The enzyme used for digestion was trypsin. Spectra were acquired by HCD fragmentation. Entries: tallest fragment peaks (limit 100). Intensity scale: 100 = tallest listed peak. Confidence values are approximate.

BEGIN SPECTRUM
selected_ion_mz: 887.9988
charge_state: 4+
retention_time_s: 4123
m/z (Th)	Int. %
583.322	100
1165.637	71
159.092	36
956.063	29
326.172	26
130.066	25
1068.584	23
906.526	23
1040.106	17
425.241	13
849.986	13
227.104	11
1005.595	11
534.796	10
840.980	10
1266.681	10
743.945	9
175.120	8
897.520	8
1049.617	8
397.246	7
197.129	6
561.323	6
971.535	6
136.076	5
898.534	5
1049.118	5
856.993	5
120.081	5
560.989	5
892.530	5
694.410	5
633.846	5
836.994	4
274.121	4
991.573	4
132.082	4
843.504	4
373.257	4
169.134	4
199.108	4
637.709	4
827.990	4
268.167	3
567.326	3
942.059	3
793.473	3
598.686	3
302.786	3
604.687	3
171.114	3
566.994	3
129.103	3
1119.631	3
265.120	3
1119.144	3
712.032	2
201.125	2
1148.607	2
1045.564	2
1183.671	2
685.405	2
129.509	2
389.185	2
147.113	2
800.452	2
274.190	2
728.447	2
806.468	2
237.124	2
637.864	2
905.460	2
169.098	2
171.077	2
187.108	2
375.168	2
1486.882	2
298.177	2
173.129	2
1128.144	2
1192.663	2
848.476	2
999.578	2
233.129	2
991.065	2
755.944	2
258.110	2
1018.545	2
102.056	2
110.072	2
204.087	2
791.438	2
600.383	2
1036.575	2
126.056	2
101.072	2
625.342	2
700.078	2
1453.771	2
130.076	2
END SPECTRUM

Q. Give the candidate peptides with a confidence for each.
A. VPEVPSSLHVRPLVTSIVVSWTPPENQNIVVR
Estimated confidence: 0.99

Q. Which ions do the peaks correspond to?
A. 101.072: Imm-Q, 102.056: Imm-E, 110.072: Imm-H, 159.092: Imm-W, 169.098: int(VS-H2O), 169.134: a2, 171.114: int(TP-CO), 173.129: int(SL-CO), 175.120: y1, 187.108: int(VS), 197.129: b2, 199.108: int(TP), 201.125: int(SL), 227.104: int(PE), 274.121: int(SW), 274.190: y2, 298.177: a3, 326.172: b3, 373.257: y3, 375.168: int(SWT), 397.246: a4, 425.241: b4, 534.796: y9^2, 566.994: b16^3, 567.326: b16^3 M+1, 583.322: y10^2, 600.383: y5, 604.687: b17^3, 633.846: y11^2, 637.709: b18^3, 728.447: y6, 755.944: b14^2, 791.438: b8-H2O, 806.468: b15^2, 840.980: b16-H2O^2, 849.986: b16^2, 897.520: b17-H2O^2, 906.526: b17^2, 956.063: b18^2, 971.535: y8, 1005.595: b19^2, 1040.106: b20-H2O^2, 1045.564: b10, 1049.118: b20^2, 1049.617: b20^2 M+1, 1068.584: y9, 1148.607: y10-NH3, 1165.637: y10, 1183.671: b11-H2O, 1266.681: y11

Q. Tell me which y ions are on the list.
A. y1, y2, y3, y5, y6, y8, y9, y10 and y11.

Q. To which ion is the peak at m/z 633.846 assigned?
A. m/z 633.846 = y11^2; the last 11 residues (TPPENQNIVVR), charge 2+.

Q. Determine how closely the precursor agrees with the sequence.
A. Calculated m/z: 887.9951; error: +4.1 ppm.

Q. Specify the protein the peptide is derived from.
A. Neogenin (Neo1, P97798, Mus musculus), residues 769 to 800; number of other genes with the same peptide: 1.